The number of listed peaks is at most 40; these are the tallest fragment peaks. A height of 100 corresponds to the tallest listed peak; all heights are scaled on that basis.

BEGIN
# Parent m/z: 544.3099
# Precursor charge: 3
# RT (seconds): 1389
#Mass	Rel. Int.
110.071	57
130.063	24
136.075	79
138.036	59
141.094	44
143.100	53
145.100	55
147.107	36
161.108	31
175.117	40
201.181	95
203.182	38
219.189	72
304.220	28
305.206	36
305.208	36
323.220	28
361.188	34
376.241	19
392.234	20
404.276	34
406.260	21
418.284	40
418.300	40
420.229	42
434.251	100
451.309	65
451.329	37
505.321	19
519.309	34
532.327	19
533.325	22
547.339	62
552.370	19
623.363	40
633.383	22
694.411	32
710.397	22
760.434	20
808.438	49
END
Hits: {"(+304.21)-EIFNISGDK(+304.21)": "confident, 99%"}
PTMs: an iTRAQ 8-plex tag on the N-terminus and an iTRAQ 8-plex tag on K9 | Chemical formula: C59[13C]14H119N17[15N]2O22 | Monoisotopic mass: 1629.9187 Da | Matched intensity: 20% | Bonds covered: 6 of 8 | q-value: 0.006 | Observed mass: 1629.908 Da
Ions assigned:
406.260 → a1
434.251 → b1
547.339 → b2
623.363 → y3
694.411 → b3
710.397 → y4
808.438 → b4

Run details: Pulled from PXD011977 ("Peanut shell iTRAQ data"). organism=Arachis hypogaea. Experimental condition: run type: fraction series; material: shell; extract: high-pH reversed-phase peptide fraction; itraq channels: mixed treatment conditions. For digestion, trypsin was used. MS instrument: TripleTOF 5600.